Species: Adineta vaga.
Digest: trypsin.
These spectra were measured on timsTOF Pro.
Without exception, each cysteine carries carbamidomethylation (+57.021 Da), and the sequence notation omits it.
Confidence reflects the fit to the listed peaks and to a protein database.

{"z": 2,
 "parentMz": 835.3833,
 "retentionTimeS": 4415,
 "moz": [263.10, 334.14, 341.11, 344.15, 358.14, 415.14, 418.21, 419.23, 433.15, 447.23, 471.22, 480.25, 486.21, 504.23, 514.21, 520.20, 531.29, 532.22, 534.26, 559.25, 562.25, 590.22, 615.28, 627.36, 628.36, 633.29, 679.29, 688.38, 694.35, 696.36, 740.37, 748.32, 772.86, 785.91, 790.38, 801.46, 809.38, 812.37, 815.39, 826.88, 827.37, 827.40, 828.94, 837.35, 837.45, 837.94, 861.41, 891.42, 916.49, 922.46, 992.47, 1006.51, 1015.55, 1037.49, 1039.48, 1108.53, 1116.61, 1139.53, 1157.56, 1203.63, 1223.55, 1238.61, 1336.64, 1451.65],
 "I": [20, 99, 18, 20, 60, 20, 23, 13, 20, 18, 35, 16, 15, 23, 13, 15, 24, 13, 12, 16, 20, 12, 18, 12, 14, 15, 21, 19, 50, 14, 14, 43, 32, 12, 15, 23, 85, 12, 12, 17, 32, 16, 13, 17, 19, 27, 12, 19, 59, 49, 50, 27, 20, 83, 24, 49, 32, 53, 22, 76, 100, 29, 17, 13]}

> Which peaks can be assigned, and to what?
- y_3 +NER, 418.21
- y_4 +I, 531.29
- y_5 +Y, 694.35
- y_6 +D, 809.38
- y_7 +I, 922.46
- y_8 +D, 1037.49
- y_9 +A, 1108.53
- y_10 +D, 1223.55
- y_11 +I, 1336.64
- y_12 +D, 1451.65
- b_3 +AFD, 334.14
- b_4 +I, 447.23
- b_5 +D, 562.25
- b_6 +A, 633.29
- b_7 +D, 748.32
- b_8 +I, 861.41
- b_6-18, 615.28
- a_4, 419.23
- a_5, 534.26
- precursor-17^2+, 826.88
- internal FD, 263.10
- internal DID, 344.15

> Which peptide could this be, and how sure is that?
AFDIDADIDYINER
Confidence: good

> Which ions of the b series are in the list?
b3, b4, b5, b6, b7 and b8.

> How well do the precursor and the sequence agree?
The theoretical m/z is 835.3888, which gives an error of -6.6 ppm.

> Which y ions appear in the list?
y3, y4, y5, y6, y7, y8, y9, y10, y11 and y12.

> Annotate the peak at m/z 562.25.
m/z 562.25 represents b_5, namely the first 5 residues (AFDID), charge 1+.